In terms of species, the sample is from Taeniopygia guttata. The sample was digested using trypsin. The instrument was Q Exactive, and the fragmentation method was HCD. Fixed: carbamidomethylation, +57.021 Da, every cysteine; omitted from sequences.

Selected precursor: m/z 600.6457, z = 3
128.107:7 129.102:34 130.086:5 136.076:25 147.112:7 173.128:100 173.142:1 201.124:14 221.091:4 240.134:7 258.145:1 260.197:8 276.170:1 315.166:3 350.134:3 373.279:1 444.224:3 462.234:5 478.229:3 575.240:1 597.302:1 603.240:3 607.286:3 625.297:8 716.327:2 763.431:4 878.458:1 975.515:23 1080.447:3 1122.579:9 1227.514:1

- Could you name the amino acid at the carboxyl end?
  That is lysine (K).

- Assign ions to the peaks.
  m/z 147.112: y1 +K
m/z 260.197: y2 +L
m/z 373.279: y3 +I
m/z 763.431: y6 +ENF
m/z 878.458: y7 +D
m/z 975.515: y8 +P
m/z 1122.579: y9 +F
m/z 201.124: b2 +SI
m/z 129.102: y1-H2O
m/z 130.086: y1-NH3
m/z 173.128: a2
m/z 221.091: internal-YG
m/z 240.134: internal-EK-H2O
m/z 258.145: internal-EK
m/z 276.170: internal-KF
m/z 315.166: internal-GEK
m/z 350.134: internal-YGE
m/z 462.234: internal-GEKF
m/z 478.229: internal-YGEK
m/z 603.240: internal-PDENF
m/z 716.327: internal-PDENFI
m/z 136.076: Imm-Y

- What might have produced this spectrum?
  SIYGEKFPDENFILK 0.98

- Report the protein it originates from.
  Peptidyl-prolyl cis-trans isomerase (PPIA, B5G3G8), residues 95 to 109 (other genes whose proteins hold it: 2).

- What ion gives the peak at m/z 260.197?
  The ion y2 accounts for m/z 260.197: the last 2 residues (LK), charge 1+.